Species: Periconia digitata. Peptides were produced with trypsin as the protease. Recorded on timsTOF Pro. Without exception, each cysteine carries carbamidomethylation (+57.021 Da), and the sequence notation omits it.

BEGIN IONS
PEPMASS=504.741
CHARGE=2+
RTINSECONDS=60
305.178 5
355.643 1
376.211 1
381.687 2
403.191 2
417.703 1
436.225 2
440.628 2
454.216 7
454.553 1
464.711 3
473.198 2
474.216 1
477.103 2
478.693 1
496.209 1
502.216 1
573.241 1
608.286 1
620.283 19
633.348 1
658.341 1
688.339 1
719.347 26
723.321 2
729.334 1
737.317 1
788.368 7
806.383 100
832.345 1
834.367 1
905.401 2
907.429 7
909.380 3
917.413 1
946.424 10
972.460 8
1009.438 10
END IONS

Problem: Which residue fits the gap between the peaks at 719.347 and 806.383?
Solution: Difference 87.036, in line with serine (S) (residue mass 87.032).

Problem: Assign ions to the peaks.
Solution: y3+ (305.178), y4+ (376.211), y6+ (620.283), y7+ (719.347), y8+ (806.383), y9+ (907.429), y9++ (454.216), y8-H2O+ (788.368)

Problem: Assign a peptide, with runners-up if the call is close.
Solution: TTSVDEASAK - 99%

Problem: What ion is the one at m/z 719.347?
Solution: For m/z 719.347, the assignment is y7+: the last 7 residues (VDEASAK), charge 1+.

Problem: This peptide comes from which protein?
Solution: Uncharacterized protein (PDIGIT_LOCUS7175, A0A9W4UFV2), residues 815 to 824.